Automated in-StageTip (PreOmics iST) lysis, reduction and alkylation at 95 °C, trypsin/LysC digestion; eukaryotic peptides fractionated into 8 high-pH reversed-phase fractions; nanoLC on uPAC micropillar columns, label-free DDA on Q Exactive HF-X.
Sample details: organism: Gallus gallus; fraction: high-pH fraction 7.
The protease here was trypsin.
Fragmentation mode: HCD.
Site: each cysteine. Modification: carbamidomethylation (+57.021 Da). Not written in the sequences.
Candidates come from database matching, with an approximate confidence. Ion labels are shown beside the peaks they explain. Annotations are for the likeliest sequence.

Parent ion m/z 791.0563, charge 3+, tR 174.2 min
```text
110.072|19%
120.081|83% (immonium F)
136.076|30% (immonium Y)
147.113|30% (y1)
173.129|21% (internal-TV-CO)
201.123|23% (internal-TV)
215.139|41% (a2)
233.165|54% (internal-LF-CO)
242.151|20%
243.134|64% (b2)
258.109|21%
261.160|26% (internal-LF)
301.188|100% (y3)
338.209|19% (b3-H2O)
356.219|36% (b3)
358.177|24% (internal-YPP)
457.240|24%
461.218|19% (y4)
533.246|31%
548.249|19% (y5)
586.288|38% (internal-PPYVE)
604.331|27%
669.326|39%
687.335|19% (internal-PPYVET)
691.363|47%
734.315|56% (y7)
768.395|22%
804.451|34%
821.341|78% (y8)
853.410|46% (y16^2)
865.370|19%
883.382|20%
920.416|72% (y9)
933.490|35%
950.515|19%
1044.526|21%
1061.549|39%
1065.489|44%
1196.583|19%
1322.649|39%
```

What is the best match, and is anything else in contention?
ELLFYPPYVETVVSGESCPGK - high
Another precursor seems to contribute: HIDDVDTSLSLLQEISSLQEK (3+), giving y5 604.33, y6 691.36, y7 804.45, b8 883.38, y8 933.49, y9 1061.55, b11 1196.58